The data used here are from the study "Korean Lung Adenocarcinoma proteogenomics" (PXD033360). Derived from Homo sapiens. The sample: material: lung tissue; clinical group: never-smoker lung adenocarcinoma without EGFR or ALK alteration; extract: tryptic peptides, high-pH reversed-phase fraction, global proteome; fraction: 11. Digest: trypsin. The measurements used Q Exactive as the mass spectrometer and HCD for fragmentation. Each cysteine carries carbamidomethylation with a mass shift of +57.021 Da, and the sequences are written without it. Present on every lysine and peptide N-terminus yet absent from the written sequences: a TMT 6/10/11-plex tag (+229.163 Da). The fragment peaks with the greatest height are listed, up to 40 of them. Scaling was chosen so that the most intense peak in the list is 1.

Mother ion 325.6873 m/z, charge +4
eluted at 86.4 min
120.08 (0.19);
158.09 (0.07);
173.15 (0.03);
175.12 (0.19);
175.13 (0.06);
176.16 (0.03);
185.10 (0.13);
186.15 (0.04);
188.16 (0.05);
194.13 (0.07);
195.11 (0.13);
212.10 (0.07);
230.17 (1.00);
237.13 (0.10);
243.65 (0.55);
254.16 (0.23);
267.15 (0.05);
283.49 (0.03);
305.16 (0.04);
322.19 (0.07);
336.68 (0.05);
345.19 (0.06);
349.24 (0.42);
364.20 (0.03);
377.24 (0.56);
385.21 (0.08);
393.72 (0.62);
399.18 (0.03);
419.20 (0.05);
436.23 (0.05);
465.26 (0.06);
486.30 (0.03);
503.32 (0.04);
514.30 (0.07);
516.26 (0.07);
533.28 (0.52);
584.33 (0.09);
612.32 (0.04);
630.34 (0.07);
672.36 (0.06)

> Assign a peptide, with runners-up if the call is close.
{"FHPRPNFR": "99%"}

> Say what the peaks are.
imm. F 120.08; y1-NH3 158.09; y1 175.12; PN internal 212.10; tag ion 230.17; PR internal 254.16; y4(2+) 267.15; y2-NH3 305.16; y2 322.19; y5-NH3(2+) 336.68; y5(2+) 345.19; a1 349.24; b1 377.24; y6-NH3(2+) 385.21; y6(2+) 393.72; y3-NH3 419.20; y3 436.23; PRPN internal 465.26; a2 486.30; b2 514.30; y4-NH3 516.26; y4 533.28; PRPNF internal 612.32; y5-NH3 672.36

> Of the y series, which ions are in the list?
y1, y2, y3, y4, y5 and y6.